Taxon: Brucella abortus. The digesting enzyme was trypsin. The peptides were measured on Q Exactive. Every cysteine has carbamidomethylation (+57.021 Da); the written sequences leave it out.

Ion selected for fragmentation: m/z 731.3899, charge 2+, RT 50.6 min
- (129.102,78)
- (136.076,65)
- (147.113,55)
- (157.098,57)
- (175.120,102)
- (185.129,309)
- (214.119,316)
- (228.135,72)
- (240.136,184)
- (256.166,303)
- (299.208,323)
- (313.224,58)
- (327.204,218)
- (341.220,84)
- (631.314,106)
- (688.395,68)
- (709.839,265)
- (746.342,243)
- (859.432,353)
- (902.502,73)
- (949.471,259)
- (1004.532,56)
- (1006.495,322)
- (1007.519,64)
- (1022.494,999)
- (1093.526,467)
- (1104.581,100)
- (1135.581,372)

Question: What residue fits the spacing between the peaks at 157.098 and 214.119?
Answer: A residue mass of 57.021, that of glycine (G), matches the observed gap of 57.021.

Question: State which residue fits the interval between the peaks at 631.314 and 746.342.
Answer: The gap comes to 115.028. The residue that fits is aspartate (D), residue mass 115.027.

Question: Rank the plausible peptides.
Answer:
#1 VGGLIYLDEQQAR - confident

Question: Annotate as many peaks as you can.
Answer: 129.102: a2; 136.076: immonium Y; 157.098: b2; 175.120: y1; 214.119: b3; 228.135: internal GGL; 299.208: a4; 327.204: b4; 341.220: internal GGLI; 631.314: y5; 746.342: y6; 859.432: y7; 1022.494: y8; 1135.581: y9